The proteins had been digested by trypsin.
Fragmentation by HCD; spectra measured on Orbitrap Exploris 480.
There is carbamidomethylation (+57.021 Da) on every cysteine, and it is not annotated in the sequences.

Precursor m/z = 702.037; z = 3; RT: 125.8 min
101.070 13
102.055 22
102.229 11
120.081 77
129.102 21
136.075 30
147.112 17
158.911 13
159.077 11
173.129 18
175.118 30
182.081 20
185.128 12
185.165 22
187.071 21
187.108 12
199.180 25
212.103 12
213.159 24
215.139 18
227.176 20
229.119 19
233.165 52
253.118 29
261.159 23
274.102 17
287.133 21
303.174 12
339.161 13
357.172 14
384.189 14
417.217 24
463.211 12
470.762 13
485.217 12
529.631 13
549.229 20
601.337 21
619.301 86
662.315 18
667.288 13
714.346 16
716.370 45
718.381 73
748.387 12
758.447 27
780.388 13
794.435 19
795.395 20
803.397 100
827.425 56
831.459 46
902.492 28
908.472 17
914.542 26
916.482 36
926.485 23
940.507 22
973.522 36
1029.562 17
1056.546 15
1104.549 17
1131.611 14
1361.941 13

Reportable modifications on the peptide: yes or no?
Yes, this peptide has deamidation on N18.

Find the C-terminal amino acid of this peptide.
Lysine, written K.

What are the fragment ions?
147.112	y_1
463.211	y_5
619.301	y_7
718.381	y_8
831.459	y_9
902.492	y_10
973.522	y_11
187.071	b_2
274.102	b_3
549.229	b_5
662.315	b_6
129.102	y_1-H2O
187.108	y_2-NH3
159.077	a_2
101.070	immonium Q
120.081	immonium F

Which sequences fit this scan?
DASFQIPTGTIAALVGVN(deam)GSGK (prob. 90%)